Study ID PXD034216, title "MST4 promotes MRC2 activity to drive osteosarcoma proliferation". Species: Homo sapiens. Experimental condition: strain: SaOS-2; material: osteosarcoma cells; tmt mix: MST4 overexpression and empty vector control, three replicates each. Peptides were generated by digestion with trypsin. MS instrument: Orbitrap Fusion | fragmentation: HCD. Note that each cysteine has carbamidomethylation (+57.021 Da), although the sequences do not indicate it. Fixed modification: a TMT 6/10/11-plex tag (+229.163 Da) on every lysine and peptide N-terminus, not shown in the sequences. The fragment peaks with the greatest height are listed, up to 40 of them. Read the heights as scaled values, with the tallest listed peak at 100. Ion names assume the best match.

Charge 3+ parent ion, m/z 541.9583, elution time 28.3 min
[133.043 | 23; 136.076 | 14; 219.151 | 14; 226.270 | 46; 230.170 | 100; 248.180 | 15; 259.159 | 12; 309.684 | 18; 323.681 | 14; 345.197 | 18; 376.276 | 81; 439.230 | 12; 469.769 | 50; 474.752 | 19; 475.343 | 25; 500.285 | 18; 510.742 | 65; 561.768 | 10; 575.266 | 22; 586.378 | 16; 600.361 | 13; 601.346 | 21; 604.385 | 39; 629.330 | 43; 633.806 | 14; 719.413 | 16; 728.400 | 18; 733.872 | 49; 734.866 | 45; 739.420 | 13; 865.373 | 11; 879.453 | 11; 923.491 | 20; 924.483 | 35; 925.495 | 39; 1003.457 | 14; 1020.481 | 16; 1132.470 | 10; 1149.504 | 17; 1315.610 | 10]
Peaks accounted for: 230.170 [intact tag], 376.276 [y1], 510.742 [b6(2+)], 629.330 [b3-NH3], 604.385 [y3], 475.343 [y2], 133.043 [imm. C(cam)], 575.266 [b7(2+)], 500.285 [b2-NH3], 728.400 [b4-NH3], 586.378 [y3-H2O], 1020.481 [b6], 719.413 [y4], 1003.457 [b6-NH3], 323.681 [b3(2+)], 259.159 [b2(2+)], 879.453 [y5]
Top candidate: MREVCDEVK, probability 99%
Chemical formula: C62[13C]8H120N16[15N]2O21S2; Calculated mass: 1622.8526 Da; Precursor mass error: +0.3 ppm; Explained intensity: 51%; Backbone bonds with an ion: 7 of 8; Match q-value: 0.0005; Source protein: Serine hydroxymethyltransferase, mitochondrial (SHMT2, P34897); Protein's organism: Homo sapiens; Measured neutral mass: 1622.853 Da; Residues the ladder does not order: M1-R2